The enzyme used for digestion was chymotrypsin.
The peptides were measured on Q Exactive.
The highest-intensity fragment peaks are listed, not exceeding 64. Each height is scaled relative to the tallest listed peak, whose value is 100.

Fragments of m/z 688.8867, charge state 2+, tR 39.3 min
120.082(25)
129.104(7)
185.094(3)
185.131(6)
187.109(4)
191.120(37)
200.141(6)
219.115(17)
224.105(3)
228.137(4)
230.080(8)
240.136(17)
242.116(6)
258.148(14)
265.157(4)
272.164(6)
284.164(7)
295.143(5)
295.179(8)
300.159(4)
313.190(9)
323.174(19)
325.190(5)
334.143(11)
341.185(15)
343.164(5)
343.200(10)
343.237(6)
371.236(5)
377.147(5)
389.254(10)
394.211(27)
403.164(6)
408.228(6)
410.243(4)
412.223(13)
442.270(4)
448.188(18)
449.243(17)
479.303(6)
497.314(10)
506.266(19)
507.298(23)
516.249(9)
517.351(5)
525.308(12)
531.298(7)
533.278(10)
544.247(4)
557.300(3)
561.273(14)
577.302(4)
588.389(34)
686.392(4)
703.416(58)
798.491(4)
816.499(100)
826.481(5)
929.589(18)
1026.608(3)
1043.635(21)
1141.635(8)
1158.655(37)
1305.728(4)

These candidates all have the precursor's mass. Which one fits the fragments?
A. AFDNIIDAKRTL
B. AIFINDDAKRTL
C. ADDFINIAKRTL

The answer is A, AFDNIIDAKRTL. b and y ions matched: 13 for A, 6 for B and 4 for C.

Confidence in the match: 0.99
Annotated peaks: 120.082 = immonium F; 191.120 = a2; 200.141 = int. AK; 219.115 = b2; 228.137 = int. NI; 230.080 = int. DN; 300.159 = int. IDA; 334.143 = b3; 343.164 = int. DNI; 377.147 = int. FDN; 389.254 = y3; 448.188 = b4; 517.351 = y4; 533.278 = a5; 544.247 = b5-NH3; 561.273 = b5; 588.389 = y5; 686.392 = y6-NH3; 703.416 = y6; 798.491 = y7-H2O; 816.499 = y7; 929.589 = y8; 1026.608 = y9-NH3; 1043.635 = y9; 1141.635 = y10-NH3; 1158.655 = y10; 1305.728 = y11